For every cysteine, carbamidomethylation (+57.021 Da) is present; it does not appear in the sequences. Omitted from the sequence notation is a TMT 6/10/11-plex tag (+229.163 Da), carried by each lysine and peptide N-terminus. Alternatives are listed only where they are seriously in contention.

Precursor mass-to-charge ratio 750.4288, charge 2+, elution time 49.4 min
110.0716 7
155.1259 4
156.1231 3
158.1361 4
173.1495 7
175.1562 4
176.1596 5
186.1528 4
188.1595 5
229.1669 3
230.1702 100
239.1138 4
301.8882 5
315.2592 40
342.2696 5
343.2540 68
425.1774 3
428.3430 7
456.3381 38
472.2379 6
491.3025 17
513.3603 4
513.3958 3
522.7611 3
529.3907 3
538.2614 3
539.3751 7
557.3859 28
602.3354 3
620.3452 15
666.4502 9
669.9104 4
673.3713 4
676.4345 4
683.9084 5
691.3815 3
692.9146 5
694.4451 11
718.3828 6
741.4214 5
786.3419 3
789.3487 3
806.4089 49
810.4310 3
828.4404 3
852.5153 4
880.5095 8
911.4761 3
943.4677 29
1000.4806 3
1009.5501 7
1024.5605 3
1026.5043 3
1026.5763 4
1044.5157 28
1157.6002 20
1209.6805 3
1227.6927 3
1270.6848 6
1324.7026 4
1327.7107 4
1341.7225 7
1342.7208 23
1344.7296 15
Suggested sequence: IITHGEEKD
How sure: 99%
Other candidates: none found
Mods: only the fixed ones
Precursor error: +2.2 ppm
Explained intensity: 76%
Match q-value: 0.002
Protein: Myosin regulatory light chain 2, ventricular/cardiac muscle isoform (Myl2, P51667)
Position in protein: 158-166
Residues the ladder does not order: G5-E6
Fragment assignments:
230.17: tag ion
343.25: b1+
806.41: y5+
315.26: a1+
456.34: b2+
943.47: y6+
1044.52: y7+
557.39: b3+
1157.60: y8+
491.30: y2+
620.35: y3+
694.45: b4+
666.45: a4+
880.51: b6+
110.07: imm(H)
428.34: a2+
539.38: b3-H2O+
1009.55: b7+
472.24: y6++
683.91: b8++
741.42: precursor-H2O++
239.11: int TH
676.43: b4-H2O+
852.52: a6+
673.37: int GEEK
529.39: a3+
1026.50: y7-H2O+
602.34: y3-H2O+
425.18: int THGE
522.76: y7++

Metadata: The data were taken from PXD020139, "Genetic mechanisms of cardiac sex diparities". The biological material was derived from Mus musculus. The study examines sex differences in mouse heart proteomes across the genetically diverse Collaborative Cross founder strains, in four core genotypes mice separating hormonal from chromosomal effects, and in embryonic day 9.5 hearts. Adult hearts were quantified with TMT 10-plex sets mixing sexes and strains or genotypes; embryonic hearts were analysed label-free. Experimental condition: material: heart; mixed conditions: sexes and strains or genotypes in one TMT set; fraction: 3. Enzyme used for proteolysis: trypsin. Instrument used: Q Exactive HF. Fragmentation used: HCD.